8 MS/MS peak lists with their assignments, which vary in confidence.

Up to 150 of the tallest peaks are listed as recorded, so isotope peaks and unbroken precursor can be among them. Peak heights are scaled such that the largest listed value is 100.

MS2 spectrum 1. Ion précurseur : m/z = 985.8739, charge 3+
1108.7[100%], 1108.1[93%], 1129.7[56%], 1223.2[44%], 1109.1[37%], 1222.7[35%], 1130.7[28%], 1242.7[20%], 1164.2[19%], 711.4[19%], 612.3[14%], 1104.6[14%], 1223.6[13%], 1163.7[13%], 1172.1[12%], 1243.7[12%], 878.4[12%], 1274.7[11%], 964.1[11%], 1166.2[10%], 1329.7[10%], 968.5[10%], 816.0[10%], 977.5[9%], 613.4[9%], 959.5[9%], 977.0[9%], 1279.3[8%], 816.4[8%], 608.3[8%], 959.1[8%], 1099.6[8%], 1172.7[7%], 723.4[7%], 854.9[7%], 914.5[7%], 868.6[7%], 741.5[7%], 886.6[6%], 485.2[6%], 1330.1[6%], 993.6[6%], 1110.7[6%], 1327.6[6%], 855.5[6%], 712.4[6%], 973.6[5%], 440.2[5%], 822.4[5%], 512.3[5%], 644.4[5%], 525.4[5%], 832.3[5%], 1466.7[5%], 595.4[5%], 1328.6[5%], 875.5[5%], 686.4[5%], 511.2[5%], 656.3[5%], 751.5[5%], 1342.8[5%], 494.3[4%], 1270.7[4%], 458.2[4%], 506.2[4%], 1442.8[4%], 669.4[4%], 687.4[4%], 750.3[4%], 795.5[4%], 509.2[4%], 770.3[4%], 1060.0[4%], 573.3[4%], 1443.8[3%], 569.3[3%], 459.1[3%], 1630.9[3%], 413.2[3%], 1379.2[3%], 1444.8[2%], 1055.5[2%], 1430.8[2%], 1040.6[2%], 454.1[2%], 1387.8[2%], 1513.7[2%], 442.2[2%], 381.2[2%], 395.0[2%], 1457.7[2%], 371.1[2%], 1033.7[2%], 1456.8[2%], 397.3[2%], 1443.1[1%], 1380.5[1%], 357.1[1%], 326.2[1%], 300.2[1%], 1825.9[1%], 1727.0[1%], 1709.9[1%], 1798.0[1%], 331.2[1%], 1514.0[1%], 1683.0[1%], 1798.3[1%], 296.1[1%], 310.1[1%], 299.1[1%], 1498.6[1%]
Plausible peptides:
1. VVVTLTQPSNPQWFLHN[Deamidated]GLGQILPAPK: 0.75
2. VVVTLTQPSNPQWFLHNGLGQ[Deamidated]ILPAPK: 0.05
3. none of these: 0.20
The doubt is over which residue is modified.
Organism: Sulfobacillus thermosulfidooxidans | Precursor neutral mass: 2954.600 Da
Fragment matches (first sequence):
494.3 → b5-H2O
512.3 → b5
525.4 → y5
595.4 → b6-H2O
723.4 → b7-H2O
741.5 → b7
959.1 → y17++
993.6 → y10
1108.1 → y20++
1108.7 → y11
1172.1 → y21++
1222.7 → y22++
1279.3 → y23++
1329.7 → y24++
1379.2 → y25++

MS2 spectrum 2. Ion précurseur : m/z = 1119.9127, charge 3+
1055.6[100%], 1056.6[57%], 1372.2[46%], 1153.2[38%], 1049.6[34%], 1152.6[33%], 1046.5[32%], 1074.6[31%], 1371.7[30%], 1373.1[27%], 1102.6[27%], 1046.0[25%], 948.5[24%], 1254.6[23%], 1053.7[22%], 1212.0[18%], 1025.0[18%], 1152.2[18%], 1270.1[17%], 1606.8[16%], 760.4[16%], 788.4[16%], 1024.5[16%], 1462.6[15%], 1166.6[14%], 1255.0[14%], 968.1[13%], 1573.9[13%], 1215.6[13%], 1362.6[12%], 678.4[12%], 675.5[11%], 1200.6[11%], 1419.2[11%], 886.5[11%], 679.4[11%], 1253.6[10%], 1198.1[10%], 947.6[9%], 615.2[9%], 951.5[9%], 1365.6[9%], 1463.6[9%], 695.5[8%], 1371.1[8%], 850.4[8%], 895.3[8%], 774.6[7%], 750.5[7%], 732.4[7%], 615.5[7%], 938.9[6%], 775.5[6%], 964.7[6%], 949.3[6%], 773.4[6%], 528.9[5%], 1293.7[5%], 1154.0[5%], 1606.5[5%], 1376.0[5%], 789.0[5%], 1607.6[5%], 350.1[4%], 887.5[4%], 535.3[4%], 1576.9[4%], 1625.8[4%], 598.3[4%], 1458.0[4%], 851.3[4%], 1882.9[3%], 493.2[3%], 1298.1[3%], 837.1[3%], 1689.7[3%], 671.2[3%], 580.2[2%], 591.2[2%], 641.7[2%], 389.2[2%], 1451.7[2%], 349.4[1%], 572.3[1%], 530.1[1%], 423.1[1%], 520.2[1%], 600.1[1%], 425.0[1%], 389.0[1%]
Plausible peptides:
1. VIPVISYLDGEYGEHDIFVGVPAIVGGN[Deamidated]GIEK: 0.70
2. none of these: 0.30
Precursor neutral mass: 3356.716 Da
Fragment matches:
389.2 → y3
675.5 → y7
774.6 → y8
837.1 → b15++
951.5 → b17++
1025.0 → b18++
1049.6 → y30+++
1055.6 → y11
1056.6 → y11 isotope
1102.6 → b20++
1152.2 → b21++
1200.6 → b22++
1371.1 → b26++
1458.0 → y15
1606.5 → b31++
1882.9 → b17-H2O

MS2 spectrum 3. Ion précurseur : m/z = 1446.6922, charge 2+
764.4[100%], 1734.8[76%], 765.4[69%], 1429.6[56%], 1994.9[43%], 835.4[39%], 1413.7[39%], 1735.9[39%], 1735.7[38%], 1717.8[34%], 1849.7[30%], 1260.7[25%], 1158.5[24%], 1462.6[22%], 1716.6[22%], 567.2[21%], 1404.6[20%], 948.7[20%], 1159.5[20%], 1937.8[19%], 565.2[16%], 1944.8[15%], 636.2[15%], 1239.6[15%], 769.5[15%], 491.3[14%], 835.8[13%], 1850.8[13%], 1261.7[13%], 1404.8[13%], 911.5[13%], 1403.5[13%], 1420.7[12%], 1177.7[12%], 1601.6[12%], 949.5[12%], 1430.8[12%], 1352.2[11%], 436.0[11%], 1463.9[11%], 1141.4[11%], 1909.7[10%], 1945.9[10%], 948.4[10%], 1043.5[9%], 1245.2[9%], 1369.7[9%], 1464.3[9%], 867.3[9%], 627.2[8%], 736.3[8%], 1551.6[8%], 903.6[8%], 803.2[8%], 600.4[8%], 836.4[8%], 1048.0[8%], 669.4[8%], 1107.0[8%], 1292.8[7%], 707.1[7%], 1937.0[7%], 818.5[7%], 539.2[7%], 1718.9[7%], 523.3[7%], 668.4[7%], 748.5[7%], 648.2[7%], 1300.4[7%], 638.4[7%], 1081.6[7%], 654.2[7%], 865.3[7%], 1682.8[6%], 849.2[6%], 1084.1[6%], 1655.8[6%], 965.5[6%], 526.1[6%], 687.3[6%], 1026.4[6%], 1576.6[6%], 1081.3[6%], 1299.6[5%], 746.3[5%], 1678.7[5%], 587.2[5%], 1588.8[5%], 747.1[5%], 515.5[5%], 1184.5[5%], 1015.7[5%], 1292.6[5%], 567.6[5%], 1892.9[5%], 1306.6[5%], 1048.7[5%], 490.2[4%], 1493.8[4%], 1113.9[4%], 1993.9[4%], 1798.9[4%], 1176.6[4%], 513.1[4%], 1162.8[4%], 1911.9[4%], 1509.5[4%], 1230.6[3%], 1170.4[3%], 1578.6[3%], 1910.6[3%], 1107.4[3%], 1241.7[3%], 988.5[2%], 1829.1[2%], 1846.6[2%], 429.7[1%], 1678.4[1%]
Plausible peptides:
1. GPLWIANFGSN[Deamidated]GTNGNDEVLAPNGTTFK: 0.90
2. GPLWIANFGSNGTN[Deamidated]GNDEVLAPNGTTFK: 0.05
The doubt is over which residue is modified.
Calculated monoisotopic mass: 2891.3726 Da | Organism: Sulfobacillus thermosulfidooxidans | Precursor neutral mass: 2891.370 Da
Fragment matches (first sequence):
436.0 → b4-H2O
539.2 → a5
567.2 → b5
638.4 → b6
746.3 → y7-H2O
764.4 → y7
818.5 → y8-NH3
835.4 → y8
948.4 → y9
1026.4 → b10-NH3
1043.5 → b10
1141.4 → b11-NH3
1158.5 → b11
1159.5 → b11 isotope
1176.6 → y11
1299.6 → b13-NH3
1369.7 → y26++
1462.6 → y14
1576.6 → y15
1601.6 → b16
1716.6 → b17
1717.8 → y17-NH3
1718.9 → y17-NH3 isotope
1734.8 → y17
1735.7 → y17 isotope
1849.7 → y18
1850.8 → y18 isotope
1937.0 → y19
1944.8 → b19
1945.9 → b19 isotope
1993.9 → y20

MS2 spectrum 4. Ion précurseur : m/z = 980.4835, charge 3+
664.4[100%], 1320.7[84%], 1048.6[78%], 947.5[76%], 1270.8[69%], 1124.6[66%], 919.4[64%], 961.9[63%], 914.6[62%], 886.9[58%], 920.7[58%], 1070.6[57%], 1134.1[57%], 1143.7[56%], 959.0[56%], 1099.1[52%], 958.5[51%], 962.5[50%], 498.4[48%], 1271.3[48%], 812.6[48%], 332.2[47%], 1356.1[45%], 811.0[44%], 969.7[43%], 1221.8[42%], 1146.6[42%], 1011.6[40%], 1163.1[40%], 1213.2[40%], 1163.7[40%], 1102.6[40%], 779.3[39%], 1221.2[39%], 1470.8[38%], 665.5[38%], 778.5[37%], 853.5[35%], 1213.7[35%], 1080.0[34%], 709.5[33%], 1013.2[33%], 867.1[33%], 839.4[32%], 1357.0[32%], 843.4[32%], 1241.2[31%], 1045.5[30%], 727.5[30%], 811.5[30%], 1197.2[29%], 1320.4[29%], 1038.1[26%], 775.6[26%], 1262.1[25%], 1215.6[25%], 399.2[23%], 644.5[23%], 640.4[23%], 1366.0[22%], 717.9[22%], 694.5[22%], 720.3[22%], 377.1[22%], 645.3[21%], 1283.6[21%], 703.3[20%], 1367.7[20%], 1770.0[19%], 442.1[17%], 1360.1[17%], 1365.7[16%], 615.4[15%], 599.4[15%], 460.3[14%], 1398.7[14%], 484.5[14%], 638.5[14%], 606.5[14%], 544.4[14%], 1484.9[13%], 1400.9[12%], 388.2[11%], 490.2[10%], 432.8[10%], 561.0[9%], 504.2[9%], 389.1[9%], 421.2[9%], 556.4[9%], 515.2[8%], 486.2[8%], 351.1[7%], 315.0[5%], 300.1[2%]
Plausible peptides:
1. DAIVVDETADLDAAAEGIVTSAFGFQGQK selected as M+1: 0.99
Calculated monoisotopic mass: 2937.4244 Da | Organism: Sulfobacillus thermosulfidooxidans | Precursor neutral mass: 2938.429 Da (M+1 peak)
Fragment matches:
300.1 → b3
315.0 → y3-NH3
332.2 → y3
399.2 → b4
442.1 → y8++ or y4-H2O
460.3 → y4
498.4 → b5
664.4 → y6
665.5 → y6 isotope
811.5 → y7
843.4 → b8
914.6 → b9
969.7 → y9
1013.2 → y20++
1048.6 → y21++
1070.6 → y10
1099.1 → y22++
1163.7 → y23++
1221.2 → y24++
1270.8 → y25++
1320.4 → y26++
1470.8 → b15
1770.0 → b18

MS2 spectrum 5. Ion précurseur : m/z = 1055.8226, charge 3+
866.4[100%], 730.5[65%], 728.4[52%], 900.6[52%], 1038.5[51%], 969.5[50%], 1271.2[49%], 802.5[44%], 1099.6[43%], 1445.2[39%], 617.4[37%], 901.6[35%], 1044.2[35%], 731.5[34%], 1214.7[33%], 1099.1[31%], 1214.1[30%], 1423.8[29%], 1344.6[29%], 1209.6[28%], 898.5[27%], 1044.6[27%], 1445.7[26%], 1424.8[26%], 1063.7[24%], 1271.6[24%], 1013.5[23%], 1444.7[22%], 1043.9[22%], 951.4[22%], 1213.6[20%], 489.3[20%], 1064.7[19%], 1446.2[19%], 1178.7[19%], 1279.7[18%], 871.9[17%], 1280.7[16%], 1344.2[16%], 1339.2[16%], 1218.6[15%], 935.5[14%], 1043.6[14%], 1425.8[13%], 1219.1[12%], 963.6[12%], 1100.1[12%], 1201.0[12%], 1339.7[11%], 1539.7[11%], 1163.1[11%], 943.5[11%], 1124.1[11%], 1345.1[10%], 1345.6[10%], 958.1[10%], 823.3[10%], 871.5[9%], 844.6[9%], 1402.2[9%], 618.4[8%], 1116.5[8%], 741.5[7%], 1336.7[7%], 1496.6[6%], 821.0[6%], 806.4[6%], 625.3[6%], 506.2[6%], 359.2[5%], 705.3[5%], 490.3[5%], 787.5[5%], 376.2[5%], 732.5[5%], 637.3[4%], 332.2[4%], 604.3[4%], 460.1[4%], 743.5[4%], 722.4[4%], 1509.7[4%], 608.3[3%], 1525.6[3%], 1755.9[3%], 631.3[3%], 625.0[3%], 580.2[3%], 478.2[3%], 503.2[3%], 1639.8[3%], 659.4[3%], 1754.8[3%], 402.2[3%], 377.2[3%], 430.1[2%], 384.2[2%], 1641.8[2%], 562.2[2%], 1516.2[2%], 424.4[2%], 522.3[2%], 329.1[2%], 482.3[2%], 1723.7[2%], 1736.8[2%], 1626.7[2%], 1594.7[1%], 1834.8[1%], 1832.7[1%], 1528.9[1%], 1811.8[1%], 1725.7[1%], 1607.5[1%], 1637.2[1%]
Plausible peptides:
1. FESNFNTQATNRN[Deamidated]TDGSTDYGILQ[Deamidated]INSR: 0.50
2. FESNFNTQATN[Deamidated]RNTDGSTDYGILQ[Deamidated]INSR: 0.20
3. FESNFN[Deamidated]TQATNRNTDGSTDYGILQ[Deamidated]INSR: 0.15
4. none of these: 0.15
The doubt is over which residue is modified.
Organism: Gallus gallus | Precursor neutral mass: 3164.446 Da
Fragment matches (first sequence):
359.2 → y3-NH3
376.2 → y3
460.1 → b4-H2O
478.2 → b4
489.3 → y4
490.3 → y4 isotope
608.3 → b5-NH3
625.3 → b5
722.4 → b6-NH3
821.0 → y15++
823.3 → b7-NH3
844.6 → y7
871.5 → b15++
943.5 → b17++
951.4 → b8-NH3
1013.5 → y18++
1099.6 → y20++
1124.1 → b20-H2O++
1214.1 → y22++
1271.2 → y23++
1339.2 → b24++
1344.6 → y24++
1445.2 → y26++
1509.7 → y27++
1525.6 → b13
1539.7 → y14
1755.9 → y16

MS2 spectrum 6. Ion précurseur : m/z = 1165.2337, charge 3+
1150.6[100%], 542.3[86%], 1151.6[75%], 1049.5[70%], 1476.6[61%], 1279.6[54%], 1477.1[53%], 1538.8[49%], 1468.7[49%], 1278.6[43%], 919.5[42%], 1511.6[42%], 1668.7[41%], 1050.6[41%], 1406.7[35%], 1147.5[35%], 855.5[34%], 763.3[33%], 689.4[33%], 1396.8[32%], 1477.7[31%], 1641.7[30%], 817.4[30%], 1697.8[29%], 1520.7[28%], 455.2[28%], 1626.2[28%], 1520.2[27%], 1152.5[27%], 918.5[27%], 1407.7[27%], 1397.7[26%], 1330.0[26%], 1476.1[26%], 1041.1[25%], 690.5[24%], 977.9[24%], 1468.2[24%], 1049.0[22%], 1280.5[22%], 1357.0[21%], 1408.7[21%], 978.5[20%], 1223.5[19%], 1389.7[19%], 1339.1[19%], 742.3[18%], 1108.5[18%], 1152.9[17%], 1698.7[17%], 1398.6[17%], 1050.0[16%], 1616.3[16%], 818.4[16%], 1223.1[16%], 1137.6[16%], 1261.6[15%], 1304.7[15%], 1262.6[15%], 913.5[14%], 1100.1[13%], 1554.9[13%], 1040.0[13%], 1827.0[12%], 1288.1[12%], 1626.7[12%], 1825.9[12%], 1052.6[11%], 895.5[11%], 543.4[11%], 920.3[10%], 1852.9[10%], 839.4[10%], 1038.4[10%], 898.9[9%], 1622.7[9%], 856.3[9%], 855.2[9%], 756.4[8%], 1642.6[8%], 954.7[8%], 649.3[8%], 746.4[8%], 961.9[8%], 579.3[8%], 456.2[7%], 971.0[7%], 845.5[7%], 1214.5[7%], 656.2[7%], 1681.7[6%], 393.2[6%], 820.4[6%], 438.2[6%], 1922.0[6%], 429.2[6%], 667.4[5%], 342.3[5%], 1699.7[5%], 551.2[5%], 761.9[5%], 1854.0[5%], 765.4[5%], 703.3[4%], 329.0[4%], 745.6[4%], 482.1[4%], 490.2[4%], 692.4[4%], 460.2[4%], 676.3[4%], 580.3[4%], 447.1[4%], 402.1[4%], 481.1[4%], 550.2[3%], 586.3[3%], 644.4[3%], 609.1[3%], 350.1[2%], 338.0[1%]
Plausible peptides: no peptide assigned
Precursor neutral mass: 3492.679 Da

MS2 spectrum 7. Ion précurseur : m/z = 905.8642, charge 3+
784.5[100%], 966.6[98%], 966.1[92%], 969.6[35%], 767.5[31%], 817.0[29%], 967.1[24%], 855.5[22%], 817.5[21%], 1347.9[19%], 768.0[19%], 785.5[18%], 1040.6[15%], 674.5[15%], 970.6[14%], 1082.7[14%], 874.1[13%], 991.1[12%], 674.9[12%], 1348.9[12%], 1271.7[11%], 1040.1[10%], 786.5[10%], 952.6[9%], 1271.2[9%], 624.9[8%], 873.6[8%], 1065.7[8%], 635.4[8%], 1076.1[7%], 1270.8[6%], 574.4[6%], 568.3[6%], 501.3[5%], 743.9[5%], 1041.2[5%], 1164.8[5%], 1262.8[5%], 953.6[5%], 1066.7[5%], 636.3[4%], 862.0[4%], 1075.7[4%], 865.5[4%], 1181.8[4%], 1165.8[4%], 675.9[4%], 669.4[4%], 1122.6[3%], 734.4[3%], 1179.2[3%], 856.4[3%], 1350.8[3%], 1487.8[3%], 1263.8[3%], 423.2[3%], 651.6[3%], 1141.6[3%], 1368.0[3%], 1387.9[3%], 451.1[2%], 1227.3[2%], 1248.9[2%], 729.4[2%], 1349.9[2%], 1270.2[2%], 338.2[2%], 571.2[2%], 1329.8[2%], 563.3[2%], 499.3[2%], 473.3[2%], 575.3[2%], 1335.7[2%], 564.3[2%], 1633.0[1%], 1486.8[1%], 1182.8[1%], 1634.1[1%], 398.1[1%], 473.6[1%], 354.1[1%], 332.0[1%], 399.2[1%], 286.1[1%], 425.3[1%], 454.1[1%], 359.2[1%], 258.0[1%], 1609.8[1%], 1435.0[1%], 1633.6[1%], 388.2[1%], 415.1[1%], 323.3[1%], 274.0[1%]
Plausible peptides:
1. LVGTLNAPIQQLVWVLNAPLTNLAR selected as M+1: 0.90
Calculated monoisotopic mass: 2713.5643 Da | Organism: Sulfobacillus thermosulfidooxidans | Precursor neutral mass: 2714.571 Da (M+1 peak)
Fragment matches:
574.4 → y5
575.3 → y5 isotope
624.9 → b12++
674.5 → b13++
767.5 → b14++
784.5 → y7
785.5 → y7 isotope
817.0 → b15++
855.5 → y8
856.4 → y8 isotope
873.6 → b16++
952.6 → y9-NH3
953.6 → y9-NH3 isotope
966.1 → b18++
969.6 → y9
970.6 → y9 isotope
1065.7 → y10-NH3
1066.7 → y10-NH3 isotope
1082.7 → y10
1164.8 → y11-NH3
1165.8 → y11-NH3 isotope
1181.8 → y11
1182.8 → y11 isotope
1248.9 → b12
1270.8 → b24++
1347.9 → b13
1348.9 → b13 isotope
1350.8 → y12-NH3
1633.0 → b15

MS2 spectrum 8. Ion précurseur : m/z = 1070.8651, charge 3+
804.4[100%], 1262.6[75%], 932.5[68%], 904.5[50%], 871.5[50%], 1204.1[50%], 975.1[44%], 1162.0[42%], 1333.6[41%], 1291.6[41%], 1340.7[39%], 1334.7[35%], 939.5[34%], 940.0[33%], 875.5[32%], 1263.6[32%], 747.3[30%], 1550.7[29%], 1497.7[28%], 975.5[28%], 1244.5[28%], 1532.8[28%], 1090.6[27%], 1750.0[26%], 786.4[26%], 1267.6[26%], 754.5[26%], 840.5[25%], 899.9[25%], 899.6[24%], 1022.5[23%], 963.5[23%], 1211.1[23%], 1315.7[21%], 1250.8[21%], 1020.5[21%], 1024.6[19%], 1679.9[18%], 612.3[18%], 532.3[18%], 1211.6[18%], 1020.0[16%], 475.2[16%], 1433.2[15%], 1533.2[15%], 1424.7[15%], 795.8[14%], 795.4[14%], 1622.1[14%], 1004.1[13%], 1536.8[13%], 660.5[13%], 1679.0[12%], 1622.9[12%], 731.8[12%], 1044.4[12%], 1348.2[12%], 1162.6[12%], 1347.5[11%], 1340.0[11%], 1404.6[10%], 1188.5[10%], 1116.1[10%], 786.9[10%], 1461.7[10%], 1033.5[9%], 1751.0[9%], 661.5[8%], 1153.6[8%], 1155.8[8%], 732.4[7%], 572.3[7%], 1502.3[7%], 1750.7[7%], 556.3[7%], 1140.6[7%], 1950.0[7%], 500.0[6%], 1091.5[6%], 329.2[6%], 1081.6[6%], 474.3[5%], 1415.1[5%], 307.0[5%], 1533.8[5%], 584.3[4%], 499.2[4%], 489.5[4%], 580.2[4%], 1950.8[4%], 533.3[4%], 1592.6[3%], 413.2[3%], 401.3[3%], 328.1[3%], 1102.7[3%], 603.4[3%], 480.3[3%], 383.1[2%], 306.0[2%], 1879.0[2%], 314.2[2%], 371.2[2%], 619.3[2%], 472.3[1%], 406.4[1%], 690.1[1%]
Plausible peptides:
1. ATTEQQIQELQTHIQQTQAEQDKLMAAQ: 0.98
Calculated monoisotopic mass: 3209.5623 Da | Organism: Sulfobacillus thermosulfidooxidans | Precursor neutral mass: 3209.573 Da
Fragment matches:
754.5 → b7-H2O
795.8 → y14++
875.5 → b15++
904.5 → y8
939.5 → b16++
975.1 → b25+++
1022.5 → b27+++
1033.5 → y9
1315.7 → y12-H2O
1333.6 → y12
1334.7 → y12 isotope
1340.0 → b23++
1340.7 → y23++
1404.6 → y24++
1461.7 → y13 or b25++
1497.7 → b26++
1532.8 → b27++
1622.1 → b14
1622.9 → b14 isotope
1750.0 → b15

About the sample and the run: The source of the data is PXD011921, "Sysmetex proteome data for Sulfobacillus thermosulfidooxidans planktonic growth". Taxonomy: Sulfobacillus thermosulfidooxidans. The enzyme used for digestion was trypsin. Source instrument: LTQ Orbitrap Elite. Fragment tolerance: 0.5 m/z.